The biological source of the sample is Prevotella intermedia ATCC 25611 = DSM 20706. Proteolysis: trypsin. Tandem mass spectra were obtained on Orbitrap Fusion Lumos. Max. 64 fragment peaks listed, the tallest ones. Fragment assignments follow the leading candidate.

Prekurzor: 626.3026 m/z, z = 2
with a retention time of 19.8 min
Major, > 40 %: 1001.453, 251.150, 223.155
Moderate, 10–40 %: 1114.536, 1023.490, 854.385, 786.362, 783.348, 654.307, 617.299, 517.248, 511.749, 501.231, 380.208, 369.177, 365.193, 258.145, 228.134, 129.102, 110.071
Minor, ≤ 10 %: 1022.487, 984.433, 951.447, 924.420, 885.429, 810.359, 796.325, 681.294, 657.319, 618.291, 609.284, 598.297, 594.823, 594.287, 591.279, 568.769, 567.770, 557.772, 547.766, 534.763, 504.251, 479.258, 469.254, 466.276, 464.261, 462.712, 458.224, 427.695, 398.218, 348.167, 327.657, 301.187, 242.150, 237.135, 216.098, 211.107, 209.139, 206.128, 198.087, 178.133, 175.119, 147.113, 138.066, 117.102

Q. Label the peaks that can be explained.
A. 175.12: y1 +R | 517.25: y6 | 654.31: y7 +H | 327.66: y7^2 | 783.35: y8 +E | 854.39: y9 +A | 427.70: y9^2 | 1001.45: y10 +F | 501.23: y10^2 | 1114.54: y11 +I | 557.77: y11^2 | 251.15: b2 +HI | 398.22: b3 +F | 469.25: b4 +A | 598.30: b5 +E | 984.43: y10-17 | 380.21: b3-18 | 223.16: a2 | 617.30: precursor-18^2 | 110.07: H immonium

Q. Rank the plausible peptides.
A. HIFAEHGGNGGR (confidence 99%)